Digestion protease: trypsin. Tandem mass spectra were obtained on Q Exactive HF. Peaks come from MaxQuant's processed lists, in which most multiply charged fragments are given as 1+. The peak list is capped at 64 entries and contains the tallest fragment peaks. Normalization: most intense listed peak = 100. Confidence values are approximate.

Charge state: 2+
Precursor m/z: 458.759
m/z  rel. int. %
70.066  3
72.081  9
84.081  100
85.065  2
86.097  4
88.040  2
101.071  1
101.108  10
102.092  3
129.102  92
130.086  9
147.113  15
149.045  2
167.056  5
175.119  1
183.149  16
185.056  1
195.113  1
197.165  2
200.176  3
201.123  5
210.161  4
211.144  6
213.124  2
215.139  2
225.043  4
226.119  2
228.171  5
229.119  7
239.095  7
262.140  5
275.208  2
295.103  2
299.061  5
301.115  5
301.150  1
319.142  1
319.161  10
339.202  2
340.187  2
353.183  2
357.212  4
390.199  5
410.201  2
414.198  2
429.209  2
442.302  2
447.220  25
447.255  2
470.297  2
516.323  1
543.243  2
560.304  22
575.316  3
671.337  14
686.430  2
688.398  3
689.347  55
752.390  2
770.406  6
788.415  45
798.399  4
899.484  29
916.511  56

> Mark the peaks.
y1 at 147.113, y2 at 262.140, y3 at 319.161, y4 at 390.199, y5 at 447.220, y6 at 560.304, y7 at 689.347, y8 at 788.415, b2 at 228.171, b3 at 357.212, b4 at 470.297, b8 at 770.406, y1-H2O at 129.102, y1-NH3 at 130.086, y3-H2O at 301.150, y5-H2O at 429.209, y7-H2O at 671.337, b2-H2O at 210.161, b2-NH3 at 211.144, b3-H2O at 339.202, b3-NH3 at 340.187, b8-H2O at 752.390, a1 at 101.108, a2 at 200.176, a4 at 442.302, prec at 916.511, VE-CO internal at 201.123, VE internal at 229.119, GAGD internal at 301.115, imm(V) at 72.081, imm(K-NH3) at 84.081, imm(L/I) at 86.097, imm(D) at 88.040

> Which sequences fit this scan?
1. KVEIGAGDK, confident, 99%

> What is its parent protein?
Uncharacterized protein (NVIE_1457, A0A060HQ44), residues 89 to 97.

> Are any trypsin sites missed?
Missed cleavage count: 1; located after K1.